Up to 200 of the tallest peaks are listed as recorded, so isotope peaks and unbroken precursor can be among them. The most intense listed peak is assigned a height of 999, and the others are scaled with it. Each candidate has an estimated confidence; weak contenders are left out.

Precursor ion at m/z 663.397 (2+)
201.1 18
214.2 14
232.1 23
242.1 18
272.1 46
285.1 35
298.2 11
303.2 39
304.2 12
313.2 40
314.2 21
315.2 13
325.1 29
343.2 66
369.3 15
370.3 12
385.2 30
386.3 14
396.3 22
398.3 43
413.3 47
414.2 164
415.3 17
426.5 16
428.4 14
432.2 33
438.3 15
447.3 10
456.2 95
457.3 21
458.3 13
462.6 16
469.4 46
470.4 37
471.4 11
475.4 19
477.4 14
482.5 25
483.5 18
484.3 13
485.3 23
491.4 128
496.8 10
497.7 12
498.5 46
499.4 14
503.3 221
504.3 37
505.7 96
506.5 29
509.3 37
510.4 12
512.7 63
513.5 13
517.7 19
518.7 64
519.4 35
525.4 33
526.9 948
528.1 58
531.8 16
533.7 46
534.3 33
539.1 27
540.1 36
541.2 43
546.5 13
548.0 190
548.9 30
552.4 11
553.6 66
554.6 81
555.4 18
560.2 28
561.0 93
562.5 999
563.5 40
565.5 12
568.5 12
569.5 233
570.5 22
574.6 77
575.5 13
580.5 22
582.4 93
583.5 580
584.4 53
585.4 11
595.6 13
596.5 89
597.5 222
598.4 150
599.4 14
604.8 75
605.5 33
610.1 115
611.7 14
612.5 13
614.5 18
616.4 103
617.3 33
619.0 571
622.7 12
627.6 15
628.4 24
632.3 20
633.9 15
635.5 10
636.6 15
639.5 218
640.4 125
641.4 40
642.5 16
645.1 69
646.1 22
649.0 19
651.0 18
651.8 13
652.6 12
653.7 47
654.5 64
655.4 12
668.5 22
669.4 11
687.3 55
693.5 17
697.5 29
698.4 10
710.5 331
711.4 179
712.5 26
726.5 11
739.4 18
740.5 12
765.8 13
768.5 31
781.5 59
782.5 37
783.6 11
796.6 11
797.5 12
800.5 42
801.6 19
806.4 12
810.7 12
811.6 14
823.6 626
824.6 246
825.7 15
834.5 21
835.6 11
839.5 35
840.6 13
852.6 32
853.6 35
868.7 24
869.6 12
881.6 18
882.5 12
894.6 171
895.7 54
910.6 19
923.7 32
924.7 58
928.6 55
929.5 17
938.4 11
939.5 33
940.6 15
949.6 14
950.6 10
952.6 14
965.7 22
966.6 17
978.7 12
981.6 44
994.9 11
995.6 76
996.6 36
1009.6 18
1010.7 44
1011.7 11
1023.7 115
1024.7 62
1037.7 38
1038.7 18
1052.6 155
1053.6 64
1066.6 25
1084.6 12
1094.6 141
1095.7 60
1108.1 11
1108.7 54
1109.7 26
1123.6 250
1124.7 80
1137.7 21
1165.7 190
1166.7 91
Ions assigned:
y3: 232.1
y4-H2O: 285.1
y4: 303.2
b4: 398.3
y5-H2O: 414.2
y5-H2O 13C: 415.3
y5: 432.2
y6: 503.3
y6 13C: 504.3
b5-NH3: 509.3
b5-NH3 13C: 510.4
b11^2: 548.0
b12^2: 583.5
y7: 616.4
y7 13C: 617.3
b13^2: 619.0
b6: 639.5
y8: 687.3
b7: 710.5
b7 13C: 711.4
y9: 800.5
y9 13C: 801.6
b8: 823.6
b8 13C: 824.6
b9: 894.6
b9 13C: 895.7
y10: 928.6
y10 13C: 929.5
b10: 1023.7
b10 13C: 1024.7
b11: 1094.6
b11 13C: 1095.7
b12: 1165.7
b12 13C: 1166.7
Peptide: IKGVQLAIAEAAAA, probability 99%
PTMs: none
Formula: C59H104N16O18
Explained intensity: 38%
Bonds covered: 10 of 13
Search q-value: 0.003
Organism: Mycobacterium tuberculosis
Observed mass: 1324.779 Da
Termini: one end was not made by the enzyme
Order not shown by the fragments: I1-V4

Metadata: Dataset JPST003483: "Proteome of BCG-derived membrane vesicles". The sample was prepared from Mycobacterium tuberculosis variant bovis BCG. Conditions of this sample: strain: BCG; material: membrane vesicles; extract: SDS-PAGE in-gel tryptic digest. The digestion used trypsin. Acquisition instrument: LTQ Orbitrap Velos Pro. MS2 resolution: low (0.5 m/z tolerance).